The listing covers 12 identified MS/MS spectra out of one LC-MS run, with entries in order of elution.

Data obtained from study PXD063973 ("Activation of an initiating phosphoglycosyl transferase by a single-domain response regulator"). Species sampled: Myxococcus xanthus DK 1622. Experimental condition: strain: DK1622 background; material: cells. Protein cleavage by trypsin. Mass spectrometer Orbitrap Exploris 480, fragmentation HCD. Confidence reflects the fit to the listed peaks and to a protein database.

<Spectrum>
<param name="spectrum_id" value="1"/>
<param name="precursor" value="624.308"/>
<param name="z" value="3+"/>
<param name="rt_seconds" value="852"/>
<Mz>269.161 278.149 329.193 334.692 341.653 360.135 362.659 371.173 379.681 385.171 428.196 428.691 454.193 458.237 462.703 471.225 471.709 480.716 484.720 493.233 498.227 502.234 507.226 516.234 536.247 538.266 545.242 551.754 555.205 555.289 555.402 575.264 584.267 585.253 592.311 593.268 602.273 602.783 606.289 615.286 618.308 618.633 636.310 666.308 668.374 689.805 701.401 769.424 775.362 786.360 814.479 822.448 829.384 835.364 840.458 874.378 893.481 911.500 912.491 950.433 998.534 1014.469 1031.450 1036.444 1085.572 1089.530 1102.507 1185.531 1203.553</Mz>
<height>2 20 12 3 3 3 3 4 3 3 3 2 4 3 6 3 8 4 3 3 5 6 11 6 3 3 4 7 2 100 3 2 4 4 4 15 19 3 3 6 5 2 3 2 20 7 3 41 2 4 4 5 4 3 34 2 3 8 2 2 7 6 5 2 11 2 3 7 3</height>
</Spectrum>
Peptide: MNNKNPSSSAATLPEGPR
Probability: 99%
Competing matches: none close
Theoretical neutral mass: 1869.9003 Da; Neutral mass: 1869.902 Da; Order not fixed by the main ion series: M1-N3, K4-N5, P6-S7, G16-R18
Fragment annotation:
| m/z | ion |
|---|---|
| 329.193 | y3 |
| 458.237 | y4 |
| 555.289 | y5 |
| 278.149 | y5^2 |
| 668.374 | y6 |
| 334.692 | y6^2 |
| 769.424 | y7 |
| 840.458 | y8 |
| 911.500 | y9 |
| 998.534 | y10 |
| 1085.572 | y11 |
| 360.135 | b3 |
| 602.273 | b5 |
| 786.360 | b7 |
| 480.716 | b9^2 |
| 1031.450 | b10 |
| 516.234 | b10^2 |
| 1102.507 | b11 |
| 551.754 | b11^2 |
| 1203.553 | b12 |
| 538.266 | y5-NH3 |
| 822.448 | y8-H2O |
| 893.481 | y9-H2O |
| 584.267 | b5-H2O |
| 585.253 | b5-NH3 |
| 341.653 | b6-NH3^2 |
| 385.171 | b7-NH3^2 |
| 428.196 | b8-H2O^2 |
| 428.691 | b8-NH3^2 |
| 471.709 | b9-H2O^2 |
| 507.226 | b10-H2O^2 |
| 1185.531 | b12-H2O |
| 593.268 | b12-H2O^2 |
| 618.308 | parent-H2O^3 |
| 618.633 | parent-NH3^3 |

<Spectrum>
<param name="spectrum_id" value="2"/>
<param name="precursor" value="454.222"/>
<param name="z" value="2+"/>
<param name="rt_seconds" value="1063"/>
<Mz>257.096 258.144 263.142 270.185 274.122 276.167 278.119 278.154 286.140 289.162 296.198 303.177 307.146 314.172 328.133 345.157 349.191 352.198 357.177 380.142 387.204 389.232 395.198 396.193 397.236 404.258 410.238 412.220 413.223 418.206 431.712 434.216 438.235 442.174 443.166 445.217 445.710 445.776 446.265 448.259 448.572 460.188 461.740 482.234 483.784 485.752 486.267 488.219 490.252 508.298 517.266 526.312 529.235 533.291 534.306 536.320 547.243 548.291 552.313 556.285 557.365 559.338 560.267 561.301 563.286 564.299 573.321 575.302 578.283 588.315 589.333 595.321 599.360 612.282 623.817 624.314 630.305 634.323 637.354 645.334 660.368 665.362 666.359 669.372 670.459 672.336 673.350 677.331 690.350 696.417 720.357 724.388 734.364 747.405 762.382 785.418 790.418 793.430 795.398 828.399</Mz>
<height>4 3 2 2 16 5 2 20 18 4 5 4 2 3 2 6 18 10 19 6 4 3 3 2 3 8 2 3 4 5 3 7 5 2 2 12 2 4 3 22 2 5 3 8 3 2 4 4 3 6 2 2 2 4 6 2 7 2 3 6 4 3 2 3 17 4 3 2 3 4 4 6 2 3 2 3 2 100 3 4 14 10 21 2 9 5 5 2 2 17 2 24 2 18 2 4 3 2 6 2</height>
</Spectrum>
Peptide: C[+57.0215]LADVAMK
Probability: 99%
Competing matches: none close
Theoretical neutral mass: 906.4303 Da; Neutral mass: 906.429 Da; Order not fixed by the main ion series: M7-K8
Fragment annotation:
| m/z | ion |
|---|---|
| 278.154 | y2 |
| 349.191 | y3 |
| 448.259 | y4 |
| 563.286 | y5 |
| 634.323 | y6 |
| 747.405 | y7 |
| 274.122 | b2 |
| 345.157 | b3 |
| 460.188 | b4 |
| 442.174 | b4-H2O |
| 612.282 | b6-H2O |
| 445.217 | parent-H2O^2 |
| 445.710 | parent-NH3^2 |
| 286.140 | int ADV |
| 357.177 | int ADVA |

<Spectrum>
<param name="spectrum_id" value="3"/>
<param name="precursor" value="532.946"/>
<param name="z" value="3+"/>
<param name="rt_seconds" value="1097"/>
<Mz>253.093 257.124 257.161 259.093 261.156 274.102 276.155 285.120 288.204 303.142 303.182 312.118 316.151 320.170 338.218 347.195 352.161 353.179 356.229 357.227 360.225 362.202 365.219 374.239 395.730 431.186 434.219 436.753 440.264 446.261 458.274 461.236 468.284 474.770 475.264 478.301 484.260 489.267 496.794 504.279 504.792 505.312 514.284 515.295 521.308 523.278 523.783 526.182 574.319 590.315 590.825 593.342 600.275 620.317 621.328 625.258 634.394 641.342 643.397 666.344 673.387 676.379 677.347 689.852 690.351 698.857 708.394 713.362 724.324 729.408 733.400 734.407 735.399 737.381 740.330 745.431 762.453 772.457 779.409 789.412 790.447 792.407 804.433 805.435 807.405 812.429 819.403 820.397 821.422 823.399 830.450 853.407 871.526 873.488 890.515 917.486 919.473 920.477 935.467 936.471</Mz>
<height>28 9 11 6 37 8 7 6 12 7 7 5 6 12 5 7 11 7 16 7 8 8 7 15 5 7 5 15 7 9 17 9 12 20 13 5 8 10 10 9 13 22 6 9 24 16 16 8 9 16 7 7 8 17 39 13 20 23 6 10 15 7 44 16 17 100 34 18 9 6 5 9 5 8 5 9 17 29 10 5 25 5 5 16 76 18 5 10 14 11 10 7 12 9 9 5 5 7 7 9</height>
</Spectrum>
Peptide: RSLTYGELSTEVNK
Probability: 99%
Competing matches: none close
Theoretical neutral mass: 1595.8155 Da; Neutral mass: 1595.816 Da; Order not fixed by the main ion series: R1-L3, N13-K14
Fragment annotation:
| m/z | ion |
|---|---|
| 261.156 | y2 |
| 360.225 | y3 |
| 489.267 | y4 |
| 590.315 | y5 |
| 677.347 | y6 |
| 919.473 | y8 |
| 357.227 | b3 |
| 458.274 | b4 |
| 621.328 | b5 |
| 807.405 | b7 |
| 920.477 | b8 |
| 440.264 | b4-H2O |
| 593.342 | a5 |
| 779.409 | a7 |
Another precursor seems to contribute: AGKVTELFAK (2+), giving b3 257.161, b4 356.229, y3 365.219, y4 478.301, y6 708.394

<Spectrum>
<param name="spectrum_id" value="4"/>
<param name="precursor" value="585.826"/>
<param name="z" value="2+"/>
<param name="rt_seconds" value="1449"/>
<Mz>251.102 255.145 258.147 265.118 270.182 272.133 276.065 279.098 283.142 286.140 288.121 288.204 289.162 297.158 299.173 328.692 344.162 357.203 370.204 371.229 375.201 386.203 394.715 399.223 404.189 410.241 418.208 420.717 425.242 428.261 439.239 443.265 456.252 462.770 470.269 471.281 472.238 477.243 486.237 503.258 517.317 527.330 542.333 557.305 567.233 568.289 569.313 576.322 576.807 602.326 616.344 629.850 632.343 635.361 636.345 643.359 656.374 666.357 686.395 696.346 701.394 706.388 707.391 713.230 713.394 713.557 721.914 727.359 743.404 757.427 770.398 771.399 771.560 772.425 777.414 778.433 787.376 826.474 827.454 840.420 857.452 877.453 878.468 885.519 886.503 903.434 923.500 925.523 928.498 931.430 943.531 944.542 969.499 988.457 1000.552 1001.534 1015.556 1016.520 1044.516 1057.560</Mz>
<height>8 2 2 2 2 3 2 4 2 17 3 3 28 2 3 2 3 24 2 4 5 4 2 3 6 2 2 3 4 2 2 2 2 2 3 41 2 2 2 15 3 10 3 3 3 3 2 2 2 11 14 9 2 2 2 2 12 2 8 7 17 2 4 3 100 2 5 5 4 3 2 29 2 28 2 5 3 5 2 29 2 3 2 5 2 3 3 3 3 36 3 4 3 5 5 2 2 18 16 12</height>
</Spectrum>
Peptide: IGDLAVNIAER
Probability: 99%
Competing matches: none close
Theoretical neutral mass: 1169.6404 Da; Neutral mass: 1169.637 Da; Order not fixed by the main ion series: N7-I8, A9-R11
Fragment annotation:
| m/z | ion |
|---|---|
| 375.201 | y3 |
| 602.326 | y5 |
| 701.394 | y6 |
| 772.425 | y7 |
| 885.519 | y8 |
| 443.265 | y8^2 |
| 1000.552 | y9 |
| 1057.560 | y10 |
| 286.140 | b3 |
| 399.223 | b4 |
| 470.269 | b5 |
| 666.357 | b7-NH3 |
| 778.433 | b8-H2O |
| 258.147 | a3 |
| 371.229 | a4 |
Another precursor seems to contribute: ARVTVEDC[+57.0215]LPLVDNR (3+), giving y2 289.162, y3 404.189, b4 428.261, y4 503.258, b5 527.330, y5 616.344, b6 656.374, y6 713.394, b7 771.399, y7 826.474, b8 931.430, b9 1044.516

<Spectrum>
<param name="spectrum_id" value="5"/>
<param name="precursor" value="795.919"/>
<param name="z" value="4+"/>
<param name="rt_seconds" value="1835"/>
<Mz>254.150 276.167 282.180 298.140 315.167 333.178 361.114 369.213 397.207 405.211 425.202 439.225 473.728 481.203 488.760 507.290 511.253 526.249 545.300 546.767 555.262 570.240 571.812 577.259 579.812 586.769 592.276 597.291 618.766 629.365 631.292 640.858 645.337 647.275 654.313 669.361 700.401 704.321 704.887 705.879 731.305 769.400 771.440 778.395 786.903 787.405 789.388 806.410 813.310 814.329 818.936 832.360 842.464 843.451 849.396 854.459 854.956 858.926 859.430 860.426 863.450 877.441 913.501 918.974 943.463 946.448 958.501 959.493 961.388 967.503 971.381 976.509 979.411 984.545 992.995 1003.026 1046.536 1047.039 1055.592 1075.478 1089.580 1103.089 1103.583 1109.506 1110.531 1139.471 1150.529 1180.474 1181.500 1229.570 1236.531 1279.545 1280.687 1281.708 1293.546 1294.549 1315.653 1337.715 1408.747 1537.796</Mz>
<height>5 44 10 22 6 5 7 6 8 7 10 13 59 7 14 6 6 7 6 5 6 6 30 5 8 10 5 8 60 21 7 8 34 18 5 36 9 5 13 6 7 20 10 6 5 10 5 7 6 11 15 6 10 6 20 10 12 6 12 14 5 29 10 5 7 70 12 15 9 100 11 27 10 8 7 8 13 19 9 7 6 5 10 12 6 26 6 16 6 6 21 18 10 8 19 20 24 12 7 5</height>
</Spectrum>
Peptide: TNVNYTLAVISAPEAVEAGPGAAAAAAAPAKDAK
Probability: 99%
Competing matches: none close
Theoretical neutral mass: 3179.6463 Da; Neutral mass: 3179.647 Da; Order not fixed by the main ion series: T1-V3, N4-Y5, T6-L7, P20-A22, P29-K31, D32-K34
Fragment annotation:
| m/z | ion |
|---|---|
| 333.178 | y3 |
| 629.365 | y6 |
| 700.401 | y7 |
| 771.440 | y8 |
| 842.464 | y9 |
| 913.501 | y10 |
| 984.545 | y11 |
| 1055.592 | y12 |
| 1280.687 | y15 |
| 640.858 | y15^2 |
| 1337.715 | y16 |
| 669.361 | y16^2 |
| 1408.747 | y17 |
| 704.887 | y17^2 |
| 1537.796 | y18 |
| 769.400 | y18^2 |
| 818.936 | y19^2 |
| 854.459 | y20^2 |
| 918.974 | y21^2 |
| 967.503 | y22^2 |
| 645.337 | y22^3 |
| 1003.026 | y23^2 |
| 1046.536 | y24^2 |
| 1103.089 | y25^2 |
| 315.167 | b3 |
| 592.276 | b5 |
| 806.410 | b7 |
| 877.441 | b8 |
| 976.509 | b9 |
| 1089.580 | b10 |
| 298.140 | b3-NH3 |
| 789.388 | b7-NH3 |
| 859.430 | b8-H2O |
| 860.426 | b8-NH3 |
| 958.501 | b9-H2O |
| 959.493 | b9-NH3 |
| 369.213 | int ISAP |
| 397.207 | int PEAV |
| 526.249 | int PEAVE |
| 597.291 | int PEAVEA |
| 854.956 | y20^2 iso1 |
| 1047.039 | y24^2 iso1 |
| 1103.583 | y25^2 iso1 |
Another precursor seems to contribute: AC[+57.0215]EAEGLTFIGPPASAM[+15.9949]DSMGEK (3+), giving b7 731.305, y7 813.310, y9 971.381, y11 1139.471, y12 1236.531, y13 1293.546

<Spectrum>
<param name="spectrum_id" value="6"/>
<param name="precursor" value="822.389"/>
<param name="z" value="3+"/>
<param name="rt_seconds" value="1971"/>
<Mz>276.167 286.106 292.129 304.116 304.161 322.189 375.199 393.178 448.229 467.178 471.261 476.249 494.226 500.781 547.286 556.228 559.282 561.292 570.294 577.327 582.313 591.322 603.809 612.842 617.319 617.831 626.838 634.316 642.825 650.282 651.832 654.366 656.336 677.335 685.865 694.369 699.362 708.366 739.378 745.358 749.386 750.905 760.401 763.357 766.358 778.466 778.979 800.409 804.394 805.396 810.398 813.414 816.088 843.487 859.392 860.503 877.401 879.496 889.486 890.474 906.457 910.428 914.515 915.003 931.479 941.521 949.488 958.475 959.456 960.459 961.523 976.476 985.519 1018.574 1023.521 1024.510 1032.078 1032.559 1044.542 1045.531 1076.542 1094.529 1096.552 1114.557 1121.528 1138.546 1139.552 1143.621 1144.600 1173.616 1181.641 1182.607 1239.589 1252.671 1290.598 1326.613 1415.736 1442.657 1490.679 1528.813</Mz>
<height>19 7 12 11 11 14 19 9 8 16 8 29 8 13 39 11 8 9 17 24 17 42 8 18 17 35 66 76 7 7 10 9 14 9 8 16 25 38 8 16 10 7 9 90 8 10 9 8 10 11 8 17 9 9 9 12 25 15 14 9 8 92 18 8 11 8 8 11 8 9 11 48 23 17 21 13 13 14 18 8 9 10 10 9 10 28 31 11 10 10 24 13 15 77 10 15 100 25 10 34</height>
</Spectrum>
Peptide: ATEGYQGGLVYSTDLFESATAER
Probability: 99%
Competing matches: none close
Theoretical neutral mass: 2464.1394 Da; Neutral mass: 2464.145 Da; Order not fixed by the main ion series: A1-Q6, G7-L9, E22-R23
Fragment annotation:
| m/z | ion |
|---|---|
| 304.161 | y2 |
| 375.199 | y3 |
| 476.249 | y4 |
| 547.286 | y5 |
| 634.316 | y6 |
| 763.357 | y7 |
| 910.428 | y8 |
| 1023.521 | y9 |
| 1138.546 | y10 |
| 1239.589 | y11 |
| 1326.613 | y12 |
| 745.358 | y13^2 |
| 650.282 | b6 |
| 877.401 | b9 |
| 976.476 | b10 |
| 1139.552 | b11 |
| 1442.657 | b14 |
| 859.392 | b9-H2O |
| 958.475 | b10-H2O |
| 959.456 | b10-NH3 |
| 1121.528 | b11-H2O |
| 286.106 | int STD-H2O |
| 304.116 | int STD |
| 467.178 | int YSTD |
| 960.459 | b10-NH3 iso1 |

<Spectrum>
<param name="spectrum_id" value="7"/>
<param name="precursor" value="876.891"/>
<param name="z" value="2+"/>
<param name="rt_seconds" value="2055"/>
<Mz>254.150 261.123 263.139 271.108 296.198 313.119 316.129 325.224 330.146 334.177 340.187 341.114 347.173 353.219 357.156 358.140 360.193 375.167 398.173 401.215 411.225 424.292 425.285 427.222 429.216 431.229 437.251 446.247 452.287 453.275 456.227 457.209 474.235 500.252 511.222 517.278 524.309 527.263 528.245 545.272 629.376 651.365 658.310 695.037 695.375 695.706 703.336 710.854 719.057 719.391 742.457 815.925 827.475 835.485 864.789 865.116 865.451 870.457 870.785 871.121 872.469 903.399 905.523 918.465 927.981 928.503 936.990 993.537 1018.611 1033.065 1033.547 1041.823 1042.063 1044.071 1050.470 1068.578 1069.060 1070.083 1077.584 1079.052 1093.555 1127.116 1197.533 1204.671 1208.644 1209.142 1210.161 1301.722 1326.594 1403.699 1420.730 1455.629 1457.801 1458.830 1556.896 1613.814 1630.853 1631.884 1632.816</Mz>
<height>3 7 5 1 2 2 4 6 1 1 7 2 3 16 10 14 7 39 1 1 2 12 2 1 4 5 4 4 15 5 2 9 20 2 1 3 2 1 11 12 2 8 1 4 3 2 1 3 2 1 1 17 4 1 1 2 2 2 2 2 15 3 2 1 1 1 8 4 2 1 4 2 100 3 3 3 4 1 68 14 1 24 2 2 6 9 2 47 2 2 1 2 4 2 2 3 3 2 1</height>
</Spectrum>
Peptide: SPLEEFFGGMGAEPER
Probability: 90%
Competing matches: none close
Theoretical neutral mass: 1751.7825 Da; Neutral mass: 1751.767 Da; Order not fixed by the main ion series: S1-L3, G8-M10, G11-E13, P14-R16
Fragment annotation:
| m/z | ion |
|---|---|
| 401.215 | y3 |
| 658.310 | y6 |
| 903.399 | y9 |
| 1050.470 | y10 |
| 1197.533 | y11 |
| 1326.594 | y12 |
| 1455.629 | y13 |
| 427.222 | b4 |
| 703.336 | b6 |

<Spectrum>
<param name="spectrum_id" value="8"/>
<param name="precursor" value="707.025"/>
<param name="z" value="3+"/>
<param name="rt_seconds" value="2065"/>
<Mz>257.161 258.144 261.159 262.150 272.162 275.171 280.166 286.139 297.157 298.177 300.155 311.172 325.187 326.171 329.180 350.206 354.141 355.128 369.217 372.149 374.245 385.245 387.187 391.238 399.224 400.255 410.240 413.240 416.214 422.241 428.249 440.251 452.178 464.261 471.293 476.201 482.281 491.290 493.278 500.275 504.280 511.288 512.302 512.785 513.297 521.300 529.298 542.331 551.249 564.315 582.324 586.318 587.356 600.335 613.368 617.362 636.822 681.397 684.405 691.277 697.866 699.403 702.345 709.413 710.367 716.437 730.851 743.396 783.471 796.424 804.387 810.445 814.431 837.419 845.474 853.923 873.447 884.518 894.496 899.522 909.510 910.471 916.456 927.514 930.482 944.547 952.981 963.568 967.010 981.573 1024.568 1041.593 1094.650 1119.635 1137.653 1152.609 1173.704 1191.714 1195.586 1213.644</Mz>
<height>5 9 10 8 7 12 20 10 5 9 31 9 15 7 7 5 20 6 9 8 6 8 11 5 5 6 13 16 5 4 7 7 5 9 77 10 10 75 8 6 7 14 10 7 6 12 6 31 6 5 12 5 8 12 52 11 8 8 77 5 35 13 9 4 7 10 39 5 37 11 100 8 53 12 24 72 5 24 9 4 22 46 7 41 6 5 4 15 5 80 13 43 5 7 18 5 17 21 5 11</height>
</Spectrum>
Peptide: ADLLVFGMGERPIMEVADR
Probability: 90%
Competing matches: none close
Theoretical neutral mass: 2118.0602 Da; Neutral mass: 2118.053 Da; Order not fixed by the main ion series: A1-D2, G9-R11, P12-R19
Fragment annotation:
| m/z | ion |
|---|---|
| 930.482 | y8 |
| 636.822 | y11^2 |
| 702.345 | y12^2 |
| 730.851 | y13^2 |
| 804.387 | y14^2 |
| 853.923 | y15^2 |
| 910.471 | y16^2 |
| 967.010 | y17^2 |
| 300.155 | b3 |
| 413.240 | b4 |
| 512.302 | b5 |
| 272.162 | a3 |
| 385.245 | a4 |
| 286.139 | int VAD |
Another precursor seems to contribute: LAGSVTAVDIPLPTVAAAPVQK (3+), giving y2 275.171, b4 329.180, b5 428.249, y4 471.293, b6 529.298, y5 542.331, b7 600.335, y6 613.368, y7 684.405, b8 699.403, y8 783.471, b9 814.431, y9 884.518, b10 927.514, y10 981.573, b11 1024.568, y11 1094.650, b12 1137.653, y12 1191.714

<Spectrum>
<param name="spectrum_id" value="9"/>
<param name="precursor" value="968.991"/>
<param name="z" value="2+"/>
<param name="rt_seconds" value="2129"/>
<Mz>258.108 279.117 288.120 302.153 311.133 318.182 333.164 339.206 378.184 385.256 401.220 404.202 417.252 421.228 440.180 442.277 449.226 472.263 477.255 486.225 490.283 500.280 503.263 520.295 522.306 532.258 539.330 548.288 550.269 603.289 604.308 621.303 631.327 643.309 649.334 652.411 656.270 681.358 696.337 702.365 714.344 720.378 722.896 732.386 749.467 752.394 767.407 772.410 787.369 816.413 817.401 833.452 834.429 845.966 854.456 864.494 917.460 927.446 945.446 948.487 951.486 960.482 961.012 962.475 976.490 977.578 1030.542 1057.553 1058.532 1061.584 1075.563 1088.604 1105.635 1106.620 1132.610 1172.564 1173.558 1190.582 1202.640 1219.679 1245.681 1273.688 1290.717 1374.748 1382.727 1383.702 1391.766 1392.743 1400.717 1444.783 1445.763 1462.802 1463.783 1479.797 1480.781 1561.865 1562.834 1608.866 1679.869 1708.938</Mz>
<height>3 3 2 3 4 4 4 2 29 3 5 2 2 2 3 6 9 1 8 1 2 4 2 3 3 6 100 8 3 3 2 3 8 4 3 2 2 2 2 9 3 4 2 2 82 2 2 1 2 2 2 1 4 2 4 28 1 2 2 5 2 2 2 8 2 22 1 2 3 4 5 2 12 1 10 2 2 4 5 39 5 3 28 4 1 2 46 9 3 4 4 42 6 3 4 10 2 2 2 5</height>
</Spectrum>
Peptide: EQAESFIAIDTEILETK
Probability: 90%
Competing matches: none close
Theoretical neutral mass: 1935.9677 Da; Neutral mass: 1935.967 Da; Order not fixed by the main ion series: E1-Q2, T11-I13, L14-K17
Fragment annotation:
| m/z | ion |
|---|---|
| 490.283 | y4 |
| 833.452 | y7 |
| 948.487 | y8 |
| 1061.584 | y9 |
| 1132.610 | y10 |
| 1245.681 | y11 |
| 1392.743 | y12 |
| 1479.797 | y13 |
| 1608.866 | y14 |
| 1679.869 | y15 |
| 258.108 | b2 |
| 1374.748 | y12-H2O |
| 311.133 | b3-H2O |
| 440.180 | b4-H2O |
| 787.369 | b7-H2O |
| 960.482 | parent-NH3^2 |

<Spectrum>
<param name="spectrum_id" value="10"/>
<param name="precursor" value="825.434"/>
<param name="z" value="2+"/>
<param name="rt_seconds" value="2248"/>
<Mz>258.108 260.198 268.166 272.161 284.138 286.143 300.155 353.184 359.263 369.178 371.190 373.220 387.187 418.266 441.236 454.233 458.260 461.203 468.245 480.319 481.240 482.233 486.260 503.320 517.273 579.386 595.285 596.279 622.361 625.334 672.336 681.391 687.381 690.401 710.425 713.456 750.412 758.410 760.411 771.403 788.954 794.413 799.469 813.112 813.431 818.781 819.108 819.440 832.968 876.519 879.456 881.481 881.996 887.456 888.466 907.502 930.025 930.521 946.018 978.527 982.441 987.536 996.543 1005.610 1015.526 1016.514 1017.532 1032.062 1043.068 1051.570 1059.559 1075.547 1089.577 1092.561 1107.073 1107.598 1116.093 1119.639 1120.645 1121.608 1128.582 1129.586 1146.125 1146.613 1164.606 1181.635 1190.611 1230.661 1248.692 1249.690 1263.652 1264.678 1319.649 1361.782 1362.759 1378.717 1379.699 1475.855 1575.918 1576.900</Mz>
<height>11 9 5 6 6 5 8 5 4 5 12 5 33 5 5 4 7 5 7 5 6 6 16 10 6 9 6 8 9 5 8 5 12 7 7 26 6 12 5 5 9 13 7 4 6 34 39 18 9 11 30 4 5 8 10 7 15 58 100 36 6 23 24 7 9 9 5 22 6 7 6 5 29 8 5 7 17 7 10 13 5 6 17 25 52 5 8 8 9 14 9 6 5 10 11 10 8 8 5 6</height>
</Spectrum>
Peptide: TGLDVWVEQGFSALK
Probability: 99%
Competing matches: none close
Theoretical neutral mass: 1648.8461 Da; Neutral mass: 1648.853 Da; Order not fixed by the main ion series: T1-L3, G10-F11, S12-A13, L14-K15
Fragment annotation:
| m/z | ion |
|---|---|
| 260.198 | y2 |
| 418.266 | y4 |
| 622.361 | y6 |
| 750.412 | y7 |
| 879.456 | y8 |
| 978.527 | y9 |
| 1164.606 | y10 |
| 1378.717 | y12 |
| 272.161 | b3 |
| 387.187 | b4 |
| 486.260 | b5 |
| 672.336 | b6 |
| 771.403 | b7 |
| 369.178 | b4-H2O |
| 468.245 | b5-H2O |
| 458.260 | a5 |
| 286.143 | int GLD |
Another precursor seems to contribute: QIEQNPWTLLEDKYPIGSVIK (3+), giving y3 359.263, b3 371.190, y5 503.320, y7 713.456, y8 876.519, y10 1119.639, y11 1248.692

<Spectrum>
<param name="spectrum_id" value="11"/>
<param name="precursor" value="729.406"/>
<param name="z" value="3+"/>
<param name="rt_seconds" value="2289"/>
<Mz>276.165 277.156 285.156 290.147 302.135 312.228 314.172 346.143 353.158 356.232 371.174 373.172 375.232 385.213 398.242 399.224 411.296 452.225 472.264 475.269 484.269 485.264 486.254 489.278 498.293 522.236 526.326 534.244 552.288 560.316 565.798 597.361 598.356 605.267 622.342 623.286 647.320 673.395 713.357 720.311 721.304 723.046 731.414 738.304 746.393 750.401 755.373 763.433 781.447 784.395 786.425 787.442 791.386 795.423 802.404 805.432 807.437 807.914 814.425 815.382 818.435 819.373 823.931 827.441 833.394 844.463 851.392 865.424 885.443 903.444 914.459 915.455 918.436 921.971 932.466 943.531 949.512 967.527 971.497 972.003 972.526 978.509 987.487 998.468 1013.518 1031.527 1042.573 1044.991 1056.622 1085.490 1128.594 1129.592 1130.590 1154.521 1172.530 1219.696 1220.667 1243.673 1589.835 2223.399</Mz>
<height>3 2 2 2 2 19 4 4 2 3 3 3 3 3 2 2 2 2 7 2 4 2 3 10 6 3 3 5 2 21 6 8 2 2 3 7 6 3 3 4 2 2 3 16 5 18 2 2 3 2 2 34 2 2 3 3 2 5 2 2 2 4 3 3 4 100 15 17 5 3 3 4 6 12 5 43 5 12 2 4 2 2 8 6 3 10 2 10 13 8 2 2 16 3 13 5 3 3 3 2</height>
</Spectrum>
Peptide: VIVVDAPSWYIVGGGIANVTR
Probability: 99%
Competing matches: none close
Theoretical neutral mass: 2185.1895 Da; Neutral mass: 2185.196 Da; Order not fixed by the main ion series: V1-V3, P7-S8, T20-R21
Fragment annotation:
| m/z | ion |
|---|---|
| 276.165 | y2 |
| 375.232 | y3 |
| 489.278 | y4 |
| 560.316 | y5 |
| 673.395 | y6 |
| 787.442 | y8 |
| 844.463 | y9 |
| 943.531 | y10 |
| 472.264 | y10^2 |
| 1056.622 | y11 |
| 1219.696 | y12 |
| 1589.835 | y15 |
| 795.423 | y15^2 |
| 312.228 | b3 |
| 411.296 | b4 |
| 526.326 | b5 |
| 597.361 | b6 |
| 781.447 | b8 |
| 967.527 | b9 |
| 1130.590 | b10 |
| 1243.673 | b11 |
| 385.213 | y8-H2O^2 |
| 827.441 | y9-NH3 |
| 786.425 | y15-H2O^2 |
| 978.509 | y19-H2O^2 |
| 763.433 | b8-H2O |
| 949.512 | b9-H2O |
| 277.156 | int YI |
| 285.156 | int ANV |
| 314.172 | int VVD |
| 371.174 | int PSW |
| 398.242 | int IANV |
| 647.320 | int PSWYI |
Another precursor seems to contribute: TAEALSSAATLSSFLDTTMDR (3+), giving y2 290.147, b3 302.135, b4 373.172, b5 486.254, y4 522.236, y5 623.286, y6 738.304, y7 851.392, b10 903.444, y8 998.468, y9 1085.490, y10 1172.530

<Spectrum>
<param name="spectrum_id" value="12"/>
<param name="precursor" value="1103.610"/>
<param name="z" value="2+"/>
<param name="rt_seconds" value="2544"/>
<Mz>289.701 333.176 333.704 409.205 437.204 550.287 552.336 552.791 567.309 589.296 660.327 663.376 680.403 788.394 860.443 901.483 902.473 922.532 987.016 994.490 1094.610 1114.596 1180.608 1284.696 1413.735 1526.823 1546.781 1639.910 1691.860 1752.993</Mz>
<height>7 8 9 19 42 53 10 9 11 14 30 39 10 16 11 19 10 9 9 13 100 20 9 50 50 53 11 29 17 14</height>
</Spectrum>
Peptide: QPDILILEGLNVLQAGAQEGK
Probability: 99%
Competing matches: none close
Theoretical neutral mass: 2205.2005 Da; Neutral mass: 2205.205 Da; Order not fixed by the main ion series: Q1-I4, G9-L10, N11-V12, G16-Q18, E19-K21
Fragment annotation:
| m/z | ion |
|---|---|
| 333.176 | y3 |
| 589.296 | y6 |
| 660.327 | y7 |
| 788.394 | y8 |
| 901.483 | y9 |
| 1114.596 | y11 |
| 1284.696 | y13 |
| 1413.735 | y14 |
| 1526.823 | y15 |
| 1639.910 | y16 |
| 1752.993 | y17 |
| 567.309 | b5 |
| 680.403 | b6 |
| 922.532 | b8 |
| 437.204 | b4-NH3 |
| 550.287 | b5-NH3 |
| 663.376 | b6-NH3 |
| 1094.610 | parent-H2O^2 |